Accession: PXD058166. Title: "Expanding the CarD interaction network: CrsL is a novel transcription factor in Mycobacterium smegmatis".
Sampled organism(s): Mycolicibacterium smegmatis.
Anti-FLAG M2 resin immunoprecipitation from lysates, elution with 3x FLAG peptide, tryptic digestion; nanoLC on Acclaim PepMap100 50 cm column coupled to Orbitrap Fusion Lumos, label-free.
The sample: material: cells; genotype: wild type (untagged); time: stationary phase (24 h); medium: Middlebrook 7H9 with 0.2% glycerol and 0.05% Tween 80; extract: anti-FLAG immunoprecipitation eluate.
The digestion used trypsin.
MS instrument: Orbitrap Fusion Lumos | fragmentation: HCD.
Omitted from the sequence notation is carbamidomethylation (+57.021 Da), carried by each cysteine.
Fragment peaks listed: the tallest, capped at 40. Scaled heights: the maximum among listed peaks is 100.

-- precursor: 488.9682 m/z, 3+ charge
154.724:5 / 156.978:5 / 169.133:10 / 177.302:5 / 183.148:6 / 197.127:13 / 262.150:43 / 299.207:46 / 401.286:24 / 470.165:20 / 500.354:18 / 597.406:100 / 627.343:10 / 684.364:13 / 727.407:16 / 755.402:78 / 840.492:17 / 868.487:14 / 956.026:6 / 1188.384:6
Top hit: LRELDGAIPVLIR (99%)
Modifications: none
Theoretical neutral mass: 1463.8824 Da
Intensity explained: 79%
Cleavages seen: 6 of 12
Neutral mass: 1463.883 Da
Matched peaks:
169.133 → int PV-CO
197.127 → int PV
299.207 → y5(2+)
401.286 → y3
500.354 → y4
597.406 → y5
627.343 → b5
684.364 → b6
727.407 → a7
755.402 → b7
840.492 → a8
868.487 → b8